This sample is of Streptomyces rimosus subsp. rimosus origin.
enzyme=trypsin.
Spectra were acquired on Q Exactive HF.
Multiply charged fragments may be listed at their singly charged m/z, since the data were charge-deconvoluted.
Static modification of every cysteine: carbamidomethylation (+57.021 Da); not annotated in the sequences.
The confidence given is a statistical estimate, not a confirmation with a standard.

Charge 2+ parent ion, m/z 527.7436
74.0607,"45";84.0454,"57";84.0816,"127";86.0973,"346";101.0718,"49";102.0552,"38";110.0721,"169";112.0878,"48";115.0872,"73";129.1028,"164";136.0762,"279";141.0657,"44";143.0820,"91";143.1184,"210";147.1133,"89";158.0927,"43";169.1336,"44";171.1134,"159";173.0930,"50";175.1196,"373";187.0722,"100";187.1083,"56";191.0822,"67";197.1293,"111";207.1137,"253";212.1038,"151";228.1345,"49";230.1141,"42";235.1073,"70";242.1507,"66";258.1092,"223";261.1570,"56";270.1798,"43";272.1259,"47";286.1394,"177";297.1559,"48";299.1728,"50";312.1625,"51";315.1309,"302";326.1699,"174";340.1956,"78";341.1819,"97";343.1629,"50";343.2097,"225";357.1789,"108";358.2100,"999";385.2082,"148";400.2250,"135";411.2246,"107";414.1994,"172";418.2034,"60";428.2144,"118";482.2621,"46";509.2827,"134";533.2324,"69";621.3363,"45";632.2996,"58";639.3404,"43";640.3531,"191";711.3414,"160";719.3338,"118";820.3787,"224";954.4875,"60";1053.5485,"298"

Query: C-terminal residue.
R = arginine.

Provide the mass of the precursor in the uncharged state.
Taking the proton mass 1.00728 off the m/z and then multiplying by 2 gives 1053.473 Da.

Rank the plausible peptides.
AYTSVDNER
Estimated confidence: 0.99

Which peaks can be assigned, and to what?
y1 at 175.1196; y3 at 418.2034; y4 at 533.2324; y5 at 632.2996; y6 at 719.3338; y7 at 820.3787; b2 at 235.1073; y1-NH3 at 158.0927; a2 at 207.1137; immonium T at 74.0607; immonium E-H2O at 84.0454; immonium E at 102.0552; immonium R-NH3 at 112.0878; immonium Y at 136.0762

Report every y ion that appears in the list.
y1, y3, y4, y5, y6 and y7.

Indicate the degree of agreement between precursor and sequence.
The error is -0.1 ppm relative to the theoretical m/z of 527.7436.

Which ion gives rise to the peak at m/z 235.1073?
m/z 235.1073 = b2; the first 2 residues (AY), charge 1+.

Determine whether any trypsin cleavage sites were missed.
Count: 0.